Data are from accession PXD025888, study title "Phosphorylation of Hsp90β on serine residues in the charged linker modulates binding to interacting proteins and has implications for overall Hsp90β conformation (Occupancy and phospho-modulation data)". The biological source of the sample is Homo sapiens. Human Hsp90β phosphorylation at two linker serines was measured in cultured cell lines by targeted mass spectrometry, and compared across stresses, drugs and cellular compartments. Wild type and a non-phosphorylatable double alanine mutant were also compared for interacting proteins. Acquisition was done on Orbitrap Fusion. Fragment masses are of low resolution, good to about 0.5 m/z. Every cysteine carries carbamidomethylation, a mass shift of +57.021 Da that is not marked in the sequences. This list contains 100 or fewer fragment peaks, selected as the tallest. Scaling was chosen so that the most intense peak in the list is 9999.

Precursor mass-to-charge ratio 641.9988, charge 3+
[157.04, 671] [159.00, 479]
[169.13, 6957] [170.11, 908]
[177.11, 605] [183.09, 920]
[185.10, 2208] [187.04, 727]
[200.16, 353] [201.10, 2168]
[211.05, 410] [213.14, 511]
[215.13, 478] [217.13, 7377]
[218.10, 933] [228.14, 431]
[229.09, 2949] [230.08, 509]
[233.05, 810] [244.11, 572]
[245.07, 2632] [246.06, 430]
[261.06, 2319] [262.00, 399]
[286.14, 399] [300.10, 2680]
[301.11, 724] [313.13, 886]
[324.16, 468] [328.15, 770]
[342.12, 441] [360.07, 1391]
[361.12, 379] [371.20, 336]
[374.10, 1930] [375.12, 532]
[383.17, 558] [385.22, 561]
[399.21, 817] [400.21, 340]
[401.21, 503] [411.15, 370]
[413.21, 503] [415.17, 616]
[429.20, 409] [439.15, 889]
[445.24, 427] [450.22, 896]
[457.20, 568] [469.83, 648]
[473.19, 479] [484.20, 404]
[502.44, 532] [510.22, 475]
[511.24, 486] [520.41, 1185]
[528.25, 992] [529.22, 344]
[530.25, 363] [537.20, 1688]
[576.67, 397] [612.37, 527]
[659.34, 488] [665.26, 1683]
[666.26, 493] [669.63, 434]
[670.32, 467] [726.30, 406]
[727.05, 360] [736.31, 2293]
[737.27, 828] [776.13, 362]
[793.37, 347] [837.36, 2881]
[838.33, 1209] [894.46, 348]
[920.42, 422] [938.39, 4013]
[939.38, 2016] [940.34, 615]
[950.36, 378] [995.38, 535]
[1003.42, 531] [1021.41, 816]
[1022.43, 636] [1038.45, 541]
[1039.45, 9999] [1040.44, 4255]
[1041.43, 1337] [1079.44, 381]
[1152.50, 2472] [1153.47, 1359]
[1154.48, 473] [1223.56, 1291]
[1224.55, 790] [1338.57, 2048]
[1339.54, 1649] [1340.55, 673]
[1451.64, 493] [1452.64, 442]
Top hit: IMEVIDAITTTAQSHQR(+10), very strong, 99%
Mods: a heavy SILAC label on R17
Calculated mass: 1922.9759 Da
Mass error: -0.7 ppm
Matched intensity: 56%
Cleavages seen: 15 of 16
Organism: Homo sapiens
Measured neutral mass: 1922.975 Da
Residues whose order the peaks leave open: I1-M2
Labelled peaks:
| m/z | ion |
|---|---|
| 157.04 | y2++ |
| 185.10 | y1 |
| 217.13 | a2 |
| 245.07 | b2 |
| 313.13 | y2 |
| 374.10 | b3 |
| 375.12 | b3 isotope |
| 450.22 | y3 |
| 469.83 | y8++ |
| 473.19 | b4 |
| 520.41 | y9++ |
| 537.20 | y4 |
| 576.67 | y10++ |
| 612.37 | y11++ |
| 665.26 | y5 |
| 666.26 | y5 isotope |
| 726.30 | y13++ |
| 736.31 | y6 |
| 737.27 | y6 isotope |
| 837.36 | y7 |
| 838.33 | y7 isotope |
| 920.42 | y8-H2O |
| 938.39 | y8 |
| 939.38 | y8 isotope |
| 1021.41 | y9-H2O |
| 1039.45 | y9 |
| 1040.44 | y9 isotope |
| 1152.50 | y10 |
| 1153.47 | y10 isotope |
| 1223.56 | y11 |
| 1224.55 | y11 isotope |
| 1338.57 | y12 |
| 1339.54 | y12 isotope |
| 1451.64 | y13 |
| 1452.64 | y13 isotope |